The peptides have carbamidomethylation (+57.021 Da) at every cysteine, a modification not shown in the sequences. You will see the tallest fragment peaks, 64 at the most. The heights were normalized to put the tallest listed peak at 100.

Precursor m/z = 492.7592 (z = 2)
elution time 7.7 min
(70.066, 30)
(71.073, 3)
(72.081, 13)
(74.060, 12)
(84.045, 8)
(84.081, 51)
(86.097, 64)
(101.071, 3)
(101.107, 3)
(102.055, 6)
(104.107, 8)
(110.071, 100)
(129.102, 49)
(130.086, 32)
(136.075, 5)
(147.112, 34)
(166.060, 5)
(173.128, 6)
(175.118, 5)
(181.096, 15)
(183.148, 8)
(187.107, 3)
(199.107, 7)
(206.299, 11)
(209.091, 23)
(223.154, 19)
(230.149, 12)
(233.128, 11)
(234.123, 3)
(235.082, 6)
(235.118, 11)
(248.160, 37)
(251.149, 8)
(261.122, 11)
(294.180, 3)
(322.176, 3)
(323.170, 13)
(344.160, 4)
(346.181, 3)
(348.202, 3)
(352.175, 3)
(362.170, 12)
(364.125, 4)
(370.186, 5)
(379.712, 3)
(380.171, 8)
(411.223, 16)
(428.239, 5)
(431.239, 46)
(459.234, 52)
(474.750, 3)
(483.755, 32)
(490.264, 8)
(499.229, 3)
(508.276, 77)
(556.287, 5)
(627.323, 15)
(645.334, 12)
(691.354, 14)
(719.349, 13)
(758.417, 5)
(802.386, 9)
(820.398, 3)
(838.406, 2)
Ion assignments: 147.11 y1+, 248.16 y2+, 411.22 y3+, 508.28 y4+, 645.33 y5+, 323.17 y5++, 758.42 y6+, 379.71 y6++, 428.24 y7++, 838.41 b7+, 129.10 y1-H2O+, 130.09 y1-NH3+, 230.15 y2-H2O+, 490.26 y4-H2O+, 627.32 y5-H2O+, 209.09 b2-H2O+, 322.18 b3-H2O+, 459.23 b4-H2O+, 556.29 b5-H2O+, 719.35 b6-H2O+, 820.40 b7-H2O+, 102.06 a1+, 199.11 a2+, 483.76 parent-H2O++, 223.15 internal IH-CO, 233.13 internal PY-CO, 235.12 internal HP, 251.15 internal IH, 261.12 internal PY, 344.16 internal PYT-H2O, 348.20 internal PIH, 362.17 internal PYT, 499.23 internal HPYT, 70.07 immonium P, 74.06 immonium T, 84.05 immonium E-H2O, 84.08 immonium K-NH3, 86.10 immonium L/I, 101.11 immonium K, 110.07 immonium H, 136.08 immonium Y
Call: EPIHPYTK (prob. 0.99)
Theoretical neutral mass: 983.5076 Da; Explained intensity: 81%; Backbone bonds with an ion: 7 of 7; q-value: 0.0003; Source protein: Titin (Ttn, A2ASS6); Position in protein: 18852-18859; Taxon: Mus musculus; Neutral mass: 983.504 Da

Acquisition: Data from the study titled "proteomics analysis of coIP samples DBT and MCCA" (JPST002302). The sample material stems from Mus musculus. Sample details: genotype: wild type; treatment: anti-MCCA antibody pull-down. Proteins were subjected to digestion with trypsin. MS/MS on Q Exactive, fragmentation by HCD.